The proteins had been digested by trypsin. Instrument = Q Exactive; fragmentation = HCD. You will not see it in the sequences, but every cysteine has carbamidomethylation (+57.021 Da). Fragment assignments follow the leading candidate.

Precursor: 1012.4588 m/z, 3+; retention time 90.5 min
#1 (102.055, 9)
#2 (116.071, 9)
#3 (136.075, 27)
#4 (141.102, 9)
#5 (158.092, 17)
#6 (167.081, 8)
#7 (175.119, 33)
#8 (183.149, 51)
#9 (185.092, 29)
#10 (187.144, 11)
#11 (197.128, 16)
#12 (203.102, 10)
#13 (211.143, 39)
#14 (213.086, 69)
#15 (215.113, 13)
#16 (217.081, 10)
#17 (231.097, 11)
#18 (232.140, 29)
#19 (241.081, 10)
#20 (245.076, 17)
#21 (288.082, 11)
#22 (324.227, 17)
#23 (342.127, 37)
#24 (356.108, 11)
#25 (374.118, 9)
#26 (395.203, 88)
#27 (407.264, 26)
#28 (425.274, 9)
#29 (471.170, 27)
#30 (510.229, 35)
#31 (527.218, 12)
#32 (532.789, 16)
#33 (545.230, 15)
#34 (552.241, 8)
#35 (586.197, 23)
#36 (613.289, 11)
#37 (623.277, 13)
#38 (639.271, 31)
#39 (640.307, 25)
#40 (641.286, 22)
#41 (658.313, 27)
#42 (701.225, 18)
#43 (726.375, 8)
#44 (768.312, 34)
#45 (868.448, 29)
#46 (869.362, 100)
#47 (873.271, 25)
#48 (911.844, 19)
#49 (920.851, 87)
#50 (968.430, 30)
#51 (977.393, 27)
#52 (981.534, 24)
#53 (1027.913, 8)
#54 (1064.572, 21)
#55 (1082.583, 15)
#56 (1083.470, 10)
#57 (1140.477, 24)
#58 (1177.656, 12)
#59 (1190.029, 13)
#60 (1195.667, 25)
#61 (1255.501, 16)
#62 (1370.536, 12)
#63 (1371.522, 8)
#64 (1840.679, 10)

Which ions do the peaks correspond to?
  175.12 y1 +R
  232.14 y2 +G
  395.20 y3 +Y
  510.23 y4 +D
  639.27 y5 +E
  768.31 y6 +E
  869.36 y7 +T
  968.43 y8 +V
  1140.48 y10 +GD
  1255.50 y11 +D
  1370.54 y12 +D
  1840.68 y16
  920.85 y16++
  977.39 y17++ +L
  1027.91 y18++ +T
  658.31 b8
  868.45 b10 +PI
  981.53 b11 +I
  1082.58 b12 +T
  1195.67 b13 +L
  158.09 y1-NH3
  215.11 y2-NH3
  911.84 y16-H2O++
  640.31 b8-H2O
  641.29 b8-NH3
  1064.57 b12-H2O
  1177.66 b13-H2O
  183.15 internal PI-CO
  185.09 internal PD-CO
  203.10 internal TE-CO
  211.14 internal PI
  213.09 internal PD
  217.08 internal DE-CO
  231.10 internal TE
  245.08 internal DE
  288.08 internal DDG
  324.23 internal PII
  342.13 internal PDE
  356.11 internal DEE-H2O
  374.12 internal DEE
  425.27 internal PIIT
  471.17 internal PDEE
  586.20 internal PDEED
  701.23 internal PDEEDD
  102.06 imm(E)
  136.08 imm(Y)

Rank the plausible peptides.
IGGSGTNAPIITLPDEEDDGDVTEEDYGR
Reliability: 0.99
Also possible: n/a